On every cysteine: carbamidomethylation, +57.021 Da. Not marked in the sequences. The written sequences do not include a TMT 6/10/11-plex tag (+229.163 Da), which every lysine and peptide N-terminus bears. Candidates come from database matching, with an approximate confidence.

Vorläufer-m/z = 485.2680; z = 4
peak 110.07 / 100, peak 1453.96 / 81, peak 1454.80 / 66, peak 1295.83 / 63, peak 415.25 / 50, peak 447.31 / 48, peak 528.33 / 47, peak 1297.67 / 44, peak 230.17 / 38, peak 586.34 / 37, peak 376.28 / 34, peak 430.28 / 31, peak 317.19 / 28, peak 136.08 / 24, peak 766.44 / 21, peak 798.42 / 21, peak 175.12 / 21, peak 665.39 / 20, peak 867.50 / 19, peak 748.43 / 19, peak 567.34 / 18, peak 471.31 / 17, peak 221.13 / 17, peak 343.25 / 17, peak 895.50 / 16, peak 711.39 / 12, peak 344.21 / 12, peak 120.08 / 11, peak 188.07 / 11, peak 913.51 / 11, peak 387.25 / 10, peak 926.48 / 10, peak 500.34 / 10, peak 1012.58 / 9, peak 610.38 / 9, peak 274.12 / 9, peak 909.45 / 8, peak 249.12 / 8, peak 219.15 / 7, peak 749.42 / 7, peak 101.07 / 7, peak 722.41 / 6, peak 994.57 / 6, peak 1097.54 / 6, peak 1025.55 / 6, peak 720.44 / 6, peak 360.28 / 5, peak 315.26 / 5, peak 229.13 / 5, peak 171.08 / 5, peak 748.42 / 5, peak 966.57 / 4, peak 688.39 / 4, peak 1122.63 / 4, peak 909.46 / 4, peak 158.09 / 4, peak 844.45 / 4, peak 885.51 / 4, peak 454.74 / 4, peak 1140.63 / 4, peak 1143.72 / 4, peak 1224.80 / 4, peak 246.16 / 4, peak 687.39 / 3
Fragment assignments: y1 +R at 175.12 | y2 +A at 246.16 | y3 +A at 317.19 | y4 +L at 430.28 | y5 +H at 567.34 | y7 +GS at 711.39 | y8 +S at 798.42 | y9 +Q at 926.48 | y10 +V at 1025.55 | b1 +N at 344.21 | b2 +A at 415.25 | b3 +I at 528.33 | b4 +H at 665.39 | b5 +T at 766.44 | b6 +F at 913.51 | b7 +V at 1012.58 | b8 +Q at 1140.63 | y1-NH3 at 158.09 | y2-NH3 at 229.13 | y9-NH3 at 909.45 | y9-H2O(2+) at 454.74 | b5-H2O at 748.43 | b6-H2O at 895.50 | b7-H2O at 994.57 | b8-H2O at 1122.63 | a2 at 387.25 | a3 at 500.34 | a6 at 885.51 | internal-TF-CO at 221.13 | internal-TF at 249.12 | imm(Q) at 101.07 | imm(H) at 110.07 | imm(F) at 120.08 | whole tag at 230.17
Candidates, best first: {"NAIHTFVQSGSHLAAR": "99%"}
Mods: only the fixed ones
Formula: C82[13C]4H137N26[15N]O24
Calculated mass: 1937.0434 Da
Precursor mass error: -0.3 ppm
Share of listed intensity explained: 52%
Backbone bonds with an ion: 14 of 15
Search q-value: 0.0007
Species: Homo sapiens
Observed mass: 1937.043 Da
Order taken from the database: G10-S11

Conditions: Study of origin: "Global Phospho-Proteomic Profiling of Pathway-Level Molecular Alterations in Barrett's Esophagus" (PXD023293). This one is from Homo sapiens. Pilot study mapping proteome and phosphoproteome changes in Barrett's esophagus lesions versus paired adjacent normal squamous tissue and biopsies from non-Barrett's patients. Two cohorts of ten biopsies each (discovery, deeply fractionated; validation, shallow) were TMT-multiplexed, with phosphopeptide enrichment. The sample: material: esophageal biopsy; multiplexed: Barrett's esophagus, paired adjacent normal and non-Barrett's control biopsies. The enzyme used for digestion was trypsin. Measurements were performed with Q Exactive HF-X as the instrument. Multiply charged fragments may be listed at their singly charged m/z, since the data were charge-deconvoluted.